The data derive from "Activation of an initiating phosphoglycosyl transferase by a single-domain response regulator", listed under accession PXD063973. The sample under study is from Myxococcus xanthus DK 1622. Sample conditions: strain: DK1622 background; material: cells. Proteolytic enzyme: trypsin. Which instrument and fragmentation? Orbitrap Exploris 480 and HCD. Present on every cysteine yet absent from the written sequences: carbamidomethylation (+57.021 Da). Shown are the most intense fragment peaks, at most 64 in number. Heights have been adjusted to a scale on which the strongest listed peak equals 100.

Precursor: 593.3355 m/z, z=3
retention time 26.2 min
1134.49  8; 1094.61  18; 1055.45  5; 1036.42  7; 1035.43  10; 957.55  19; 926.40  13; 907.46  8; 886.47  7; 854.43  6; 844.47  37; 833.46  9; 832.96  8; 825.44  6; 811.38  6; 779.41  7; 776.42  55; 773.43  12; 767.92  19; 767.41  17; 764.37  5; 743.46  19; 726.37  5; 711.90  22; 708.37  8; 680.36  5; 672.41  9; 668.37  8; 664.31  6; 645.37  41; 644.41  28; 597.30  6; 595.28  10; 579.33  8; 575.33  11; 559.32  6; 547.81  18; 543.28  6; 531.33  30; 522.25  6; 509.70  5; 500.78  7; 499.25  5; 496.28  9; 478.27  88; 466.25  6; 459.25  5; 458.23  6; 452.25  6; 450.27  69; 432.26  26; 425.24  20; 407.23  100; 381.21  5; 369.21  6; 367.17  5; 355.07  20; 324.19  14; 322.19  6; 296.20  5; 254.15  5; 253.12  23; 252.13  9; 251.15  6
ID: LIESGAIHIAQPPLYR
Confidence in the match: 99%
Lower-ranked matches: none
Modifications: none | Molecular formula: C82H132N22O22 | Calculated mass: 1776.9887 Da | Cleavages seen: 9 of 15 | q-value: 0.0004 | Protein: DNA topoisomerase (ATP-hydrolyzing) (MXAN_2483, Q1D9H0) | Protein positions: 528-543 | Species: Myxococcus xanthus | Observed mass: 1776.985 Da | Order taken from the database: G5-I7, P12-R16
Matched peaks:
1134.49  8 = unknown; 1094.61  18 = y9; 1055.45  5 = unknown; 1036.42  7 = unknown; 1035.43  10 = unknown; 957.55  19 = y8; 926.40  13 = unknown; 907.46  8 = unknown; 886.47  7 = unknown; 854.43  6 = unknown; 844.47  37 = y7; 833.46  9 = y15++ isotope; 832.96  8 = y15++; 825.44  6 = unknown; 811.38  6 = unknown; 779.41  7 = unknown; 776.42  55 = y14++; 773.43  12 = y6; 767.92  19 = y14-NH3++; 767.41  17 = y14-H2O++; 764.37  5 = unknown; 743.46  19 = unknown; 726.37  5 = unknown; 711.90  22 = y13++; 708.37  8 = unknown; 680.36  5 = unknown; 672.41  9 = unknown; 668.37  8 = y12++; 664.31  6 = unknown; 645.37  41 = y5; 644.41  28 = unknown; 597.30  6 = unknown; 595.28  10 = unknown; 579.33  8 = unknown; 575.33  11 = unknown; 559.32  6 = unknown; 547.81  18 = y9++; 543.28  6 = unknown; 531.33  30 = unknown; 522.25  6 = unknown; 509.70  5 = unknown; 500.78  7 = unknown; 499.25  5 = unknown; 496.28  9 = unknown; 478.27  88 = unknown; 466.25  6 = unknown; 459.25  5 = unknown; 458.23  6 = unknown; 452.25  6 = unknown; 450.27  69 = unknown; 432.26  26 = unknown; 425.24  20 = b4-H2O; 407.23  100 = unknown; 381.21  5 = unknown; 369.21  6 = unknown; 367.17  5 = unknown; 355.07  20 = unknown; 324.19  14 = unknown; 322.19  6 = int. AIH; 296.20  5 = unknown; 254.15  5 = unknown; 253.12  23 = unknown; 252.13  9 = unknown; 251.15  6 = unknown